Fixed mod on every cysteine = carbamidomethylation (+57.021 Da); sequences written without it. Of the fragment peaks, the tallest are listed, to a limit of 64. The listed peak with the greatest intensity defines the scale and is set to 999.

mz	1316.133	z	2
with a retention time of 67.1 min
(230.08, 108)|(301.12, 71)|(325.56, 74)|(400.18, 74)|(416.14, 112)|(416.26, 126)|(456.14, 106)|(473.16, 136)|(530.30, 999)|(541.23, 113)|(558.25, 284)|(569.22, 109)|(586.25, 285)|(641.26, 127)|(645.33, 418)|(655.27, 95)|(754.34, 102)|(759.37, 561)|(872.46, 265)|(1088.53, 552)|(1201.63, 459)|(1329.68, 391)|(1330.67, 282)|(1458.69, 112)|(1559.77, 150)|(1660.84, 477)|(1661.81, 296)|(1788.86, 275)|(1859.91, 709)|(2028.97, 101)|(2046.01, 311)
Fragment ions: 416.26 = y3, 530.30 = y4, 645.33 = y5, 759.37 = y6, 872.46 = y7, 1088.53 = y9, 1201.63 = y10, 1329.68 = y12, 1559.77 = y14, 1660.84 = y15, 1788.86 = y16, 1859.91 = y17, 2046.01 = y19, 301.12 = b3, 416.14 = b4, 473.16 = b5, 586.25 = b6, 2028.97 = y19-NH3, 456.14 = b5-NH3, 569.22 = b6-NH3, 655.27 = b7-H2O, 754.34 = b8-H2O, 558.25 = a6, 230.08 = internal ND, 400.18 = internal NDGI
Call: N[Deamidated]ANDGISVAQTTEGALSEINN[Deamidated]NLQR
Match confidence: 40%
Next best: NAN[Deamidated]DGISVAQTTEGALSEINN[Deamidated]NLQR (confidence 35%); NAN[Deamidated]DGISVAQTTEGALSEINNN[Deamidated]LQR (confidence 10%); N[Deamidated]ANDGISVAQTTEGALSEINNN[Deamidated]LQR (confidence 10%)
These differ only in where the modification sits.
Protein match: Flagellin (fliC, P04949); Protein positions: 67-91; Organism: Escherichia coli; Neutral mass: 2630.251 Da

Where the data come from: The sample under study is from Escherichia coli. For digestion, trypsin was used. Acquisition instrument: Q Exactive.